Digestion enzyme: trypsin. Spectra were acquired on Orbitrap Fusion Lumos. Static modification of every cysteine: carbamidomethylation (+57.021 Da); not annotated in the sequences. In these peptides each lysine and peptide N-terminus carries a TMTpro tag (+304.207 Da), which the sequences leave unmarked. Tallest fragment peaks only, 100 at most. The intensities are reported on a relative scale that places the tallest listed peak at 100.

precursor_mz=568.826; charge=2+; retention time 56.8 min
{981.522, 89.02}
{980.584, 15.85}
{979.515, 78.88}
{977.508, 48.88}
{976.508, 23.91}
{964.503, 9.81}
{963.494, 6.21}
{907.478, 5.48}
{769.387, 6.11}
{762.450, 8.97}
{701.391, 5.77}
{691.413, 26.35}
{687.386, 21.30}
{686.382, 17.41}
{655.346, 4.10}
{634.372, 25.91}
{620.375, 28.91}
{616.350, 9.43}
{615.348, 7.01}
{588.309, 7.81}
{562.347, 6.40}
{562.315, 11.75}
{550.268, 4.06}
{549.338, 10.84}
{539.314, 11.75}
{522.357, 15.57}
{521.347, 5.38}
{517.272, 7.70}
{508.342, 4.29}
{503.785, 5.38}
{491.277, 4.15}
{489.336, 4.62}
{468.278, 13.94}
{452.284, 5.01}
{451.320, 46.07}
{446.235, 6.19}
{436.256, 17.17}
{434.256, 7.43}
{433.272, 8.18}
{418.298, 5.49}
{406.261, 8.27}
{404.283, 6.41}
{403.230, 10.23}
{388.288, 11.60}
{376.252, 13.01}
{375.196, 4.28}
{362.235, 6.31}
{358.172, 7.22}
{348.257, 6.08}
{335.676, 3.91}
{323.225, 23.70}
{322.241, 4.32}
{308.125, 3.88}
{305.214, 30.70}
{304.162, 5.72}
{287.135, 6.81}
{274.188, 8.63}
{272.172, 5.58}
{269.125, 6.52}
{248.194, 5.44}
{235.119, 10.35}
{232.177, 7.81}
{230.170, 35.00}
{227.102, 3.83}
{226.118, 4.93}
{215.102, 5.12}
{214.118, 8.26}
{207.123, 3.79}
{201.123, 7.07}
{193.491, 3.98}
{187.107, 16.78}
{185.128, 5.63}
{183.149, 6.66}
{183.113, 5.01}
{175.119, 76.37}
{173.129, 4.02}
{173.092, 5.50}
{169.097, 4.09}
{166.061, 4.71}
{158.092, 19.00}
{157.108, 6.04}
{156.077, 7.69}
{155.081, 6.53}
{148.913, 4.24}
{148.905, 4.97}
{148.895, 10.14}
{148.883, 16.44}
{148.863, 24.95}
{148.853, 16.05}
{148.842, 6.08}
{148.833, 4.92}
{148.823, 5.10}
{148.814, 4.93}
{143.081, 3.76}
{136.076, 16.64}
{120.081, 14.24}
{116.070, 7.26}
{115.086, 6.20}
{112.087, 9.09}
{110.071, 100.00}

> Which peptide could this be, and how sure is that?
MLAAAAER 99%

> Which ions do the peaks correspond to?
y1 (175.119) | tag ion (305.214) | b3 (620.375) | b4 (691.413) | y1-NH3 (158.092) | b1 (436.256) | b2 (549.338) | imm(R-NH3) (112.087) | b5 (762.450) | y6 (588.309) | y5 (517.272) | y3-NH3 (358.172) | y2-NH3 (287.135) | y4 (446.235) | y1-H2O (157.108) | y7 (701.391) | y2 (304.162) | a2 (521.347) | y3 (375.196)

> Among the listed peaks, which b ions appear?
b1, b2, b3, b4 and b5.

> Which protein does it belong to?
E3 ubiquitin-protein ligase AMFR (Amfr, Q9R049), residues 628 to 635.

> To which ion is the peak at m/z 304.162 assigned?
The annotation at m/z 304.162 is y2, which stands for the last 2 residues (ER), charge 1+.